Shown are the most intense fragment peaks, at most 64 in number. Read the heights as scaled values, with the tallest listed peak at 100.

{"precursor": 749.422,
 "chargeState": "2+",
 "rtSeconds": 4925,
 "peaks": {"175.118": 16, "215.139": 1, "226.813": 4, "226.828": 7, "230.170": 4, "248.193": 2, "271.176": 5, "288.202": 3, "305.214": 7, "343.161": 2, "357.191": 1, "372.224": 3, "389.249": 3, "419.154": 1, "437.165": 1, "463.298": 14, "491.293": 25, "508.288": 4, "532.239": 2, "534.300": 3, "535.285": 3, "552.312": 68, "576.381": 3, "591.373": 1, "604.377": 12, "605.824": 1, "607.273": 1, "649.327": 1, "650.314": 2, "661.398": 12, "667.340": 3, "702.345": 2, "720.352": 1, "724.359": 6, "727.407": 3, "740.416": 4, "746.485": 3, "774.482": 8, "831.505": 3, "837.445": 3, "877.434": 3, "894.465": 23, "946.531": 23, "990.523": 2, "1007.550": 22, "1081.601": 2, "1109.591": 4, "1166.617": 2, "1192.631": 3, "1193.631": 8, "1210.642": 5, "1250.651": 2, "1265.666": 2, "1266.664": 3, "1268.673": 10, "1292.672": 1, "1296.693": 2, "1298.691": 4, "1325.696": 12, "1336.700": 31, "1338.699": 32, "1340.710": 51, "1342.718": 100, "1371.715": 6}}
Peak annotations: 175.12 is y1 +R; 288.20 is y2 +I; 389.25 is y3 +T; 552.31 is y4 +Y; 667.34 is y5 +D; 724.36 is y6 +G; 837.45 is y7 +I; 894.47 is y8 +G; 1007.55 is y9 +I; 491.29 is b1 +[TMTpro]-W; 604.38 is b2 +I; 661.40 is b3 +G; 774.48 is b4 +I; 831.51 is b5 +G; 946.53 is b6 +D; 1109.59 is b7 +Y; 1210.64 is b8 +T; 271.18 is y2-NH3; 372.22 is y3-NH3; 534.30 is y4-H2O; 535.29 is y4-NH3; 649.33 is y5-H2O; 650.31 is y5-NH3; 877.43 is y8-NH3; 990.52 is y9-NH3; 1192.63 is b8-H2O; 463.30 is a1; 576.38 is a2; 746.49 is a4; 1081.60 is a7; 740.42 is precursor-H2O++; 215.14 is int(TI); 343.16 is int(GIGD); 437.17 is int(GDYT); 305.21 is tag ion
Interpretation: [TMTpro]-WIGIGDYTIR, firm, 99%
Mods: a TMTpro tag on the N-terminus
Formula: C64[13C]7H109N15[15N]2O18
Calculated monoisotopic mass: 1496.8312 Da
Bonds covered: 9 of 9

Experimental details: Proteolytic enzyme: trypsin. Analysis was carried out on Orbitrap Fusion Lumos.